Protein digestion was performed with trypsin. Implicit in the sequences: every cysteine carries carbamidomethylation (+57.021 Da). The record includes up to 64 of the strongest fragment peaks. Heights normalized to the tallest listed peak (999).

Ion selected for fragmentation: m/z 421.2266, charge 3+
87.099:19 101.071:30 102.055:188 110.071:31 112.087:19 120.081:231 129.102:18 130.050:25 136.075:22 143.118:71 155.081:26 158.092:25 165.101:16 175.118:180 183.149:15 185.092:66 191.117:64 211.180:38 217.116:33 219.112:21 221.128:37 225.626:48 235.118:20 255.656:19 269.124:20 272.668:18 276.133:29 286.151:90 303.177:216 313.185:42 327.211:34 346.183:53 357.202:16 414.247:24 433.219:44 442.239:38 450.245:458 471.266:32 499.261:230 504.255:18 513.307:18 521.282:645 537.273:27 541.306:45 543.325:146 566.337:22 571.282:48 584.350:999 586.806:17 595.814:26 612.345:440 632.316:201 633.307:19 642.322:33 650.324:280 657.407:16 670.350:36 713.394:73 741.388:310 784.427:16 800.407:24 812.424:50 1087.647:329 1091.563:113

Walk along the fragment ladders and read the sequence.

In neutral form, the 3+ precursor at m/z 421.2266 has a mass of 1260.658 Da.

y fragments, read from the C-terminus, starting with one water and one proton (19.018):
y1 175.118: +156.100 = R
y2 303.177: +128.059 = Q
y3 450.245: +147.068 = F
y4 521.282: +71.037 = A
y5 650.324: +129.042 = E
y 1091.563: +441.239 = residues not identified by this step
Between the last y ion and the whole peptide (MH+): 170.10 = a gap, perhaps A + V, or G + L/I

We read the b series from the N-terminus, starting from a proton (1.007):
b 327.211: +326.204 = residues not identified by this step
b 442.239: +115.028 = D
b 499.261: +57.022 = G
b 612.345: +113.084 = L/I
b 741.388: +129.043 = E
b 812.424: +71.036 = A
The last b ion falls 431.23 short of MH+ minus water, which corresponds to residues not identified by this step

Given the precursor mass, the b ion at 327.211 and the y ion at 1091.563 break bonds that are 156.10 apart: R

These steps get as far as <gap 170.10>RDGLEAFQR, leaving the gaps open. Read L as L or I.

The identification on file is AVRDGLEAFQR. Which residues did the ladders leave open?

The gap of 170.10 is AV, calculated 170.106.
Calculated mass 1260.657 Da; observed 1260.658 Da.

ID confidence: high, 99%
Marked peaks: 175.118 y1+ +R; 303.177 y2+ +Q; 450.245 y3+ +F; 225.626 y3++; 521.282 y4+ +A; 650.324 y5+ +E; 1091.563 y9+; 595.814 y10++ +V; 327.211 b3+ +AVR; 442.239 b4+ +D; 499.261 b5+ +G; 612.345 b6+ +L; 741.388 b7+ +E; 812.424 b8+ +A; 158.092 y1-NH3+; 286.151 y2-NH3+; 433.219 y3-NH3+; 217.116 y3-NH3++; 504.255 y4-NH3+; 632.316 y5-H2O+; 537.273 y9-H2O++; 586.806 y10-H2O++; 143.118 a2+; 414.247 a4+; 471.266 a5+; 584.350 a6+; 713.394 a7+; 784.427 a8+; 191.117 AF-CO internal; 219.112 AF internal; 276.133 FQ internal; 101.071 Imm-Q; 102.055 Imm-E; 112.087 Imm-R-NH3; 120.081 Imm-F